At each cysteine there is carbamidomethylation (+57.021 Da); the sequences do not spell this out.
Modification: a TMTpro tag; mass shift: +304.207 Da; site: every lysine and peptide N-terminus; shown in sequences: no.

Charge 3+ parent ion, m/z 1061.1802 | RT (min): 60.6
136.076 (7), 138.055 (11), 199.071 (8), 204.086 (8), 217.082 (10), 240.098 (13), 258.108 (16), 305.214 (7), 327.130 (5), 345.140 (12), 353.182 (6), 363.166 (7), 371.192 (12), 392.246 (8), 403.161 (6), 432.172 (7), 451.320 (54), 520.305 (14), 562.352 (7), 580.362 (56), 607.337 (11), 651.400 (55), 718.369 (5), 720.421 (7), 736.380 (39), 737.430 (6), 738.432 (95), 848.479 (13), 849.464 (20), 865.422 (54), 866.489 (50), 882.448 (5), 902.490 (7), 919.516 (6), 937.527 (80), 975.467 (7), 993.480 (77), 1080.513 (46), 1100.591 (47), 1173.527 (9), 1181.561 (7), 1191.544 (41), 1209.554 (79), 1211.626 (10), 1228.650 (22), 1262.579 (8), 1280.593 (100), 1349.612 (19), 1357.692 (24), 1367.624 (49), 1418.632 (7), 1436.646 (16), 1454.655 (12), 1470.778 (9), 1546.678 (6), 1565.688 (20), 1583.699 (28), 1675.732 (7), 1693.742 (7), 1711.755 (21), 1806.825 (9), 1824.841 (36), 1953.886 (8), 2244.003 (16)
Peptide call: SQSEEQSEASSEQLEQYAQSAEK (firm)
Monoisotopic mass: 3180.5192 Da; Mass error: -0.1 ppm; Bond coverage: 22 of 22; Order not shown by the fragments: none
Peak labels:
136.076	immonium Y
199.071	SE-18 internal
217.082	SE internal
240.098	EQ-18 internal
258.108	EQ internal
305.214	intact tag
327.130	QSE-18 internal
345.140	QSE internal
353.182	EQL-18 internal
363.166	QYA internal
371.192	EQL internal
392.246	b1
432.172	SSEQ internal
451.320	y1
520.305	b2
562.352	y2-18
580.362	y2
607.337	b3
651.400	y3
718.369	b4-18
720.421	y4-18
736.380	b4
738.432	y4
848.479	y5-18
849.464	y5-17
865.422	b5
866.489	y5
919.516	y6-18
937.527	y6
975.467	b6-18
993.480	b6
1080.513	b7
1100.591	y7
1181.561	a8
1191.544	b8-18
1209.554	b8
1211.626	y8-17
1228.650	y8
1262.579	b9-18
1280.593	b9
1349.612	b10-18
1357.692	y9
1367.624	b10
1436.646	b11-18
1454.655	b11
1470.778	y10
1565.688	b12-18
1583.699	b12
1693.742	b13-18
1711.755	b13
1806.825	b14-18
1824.841	b14
1953.886	b15

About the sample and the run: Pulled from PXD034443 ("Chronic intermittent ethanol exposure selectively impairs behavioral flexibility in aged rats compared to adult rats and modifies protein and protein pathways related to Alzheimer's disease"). In terms of species, the sample is from Rattus norvegicus. Sample conditions: material: hippocampus; time: aged (70 weeks old at start); tmt mix: ethanol gavage and water gavage rats; fraction: 5. Peptides were produced with trypsin as the protease. The measurements were made on Q Exactive HF.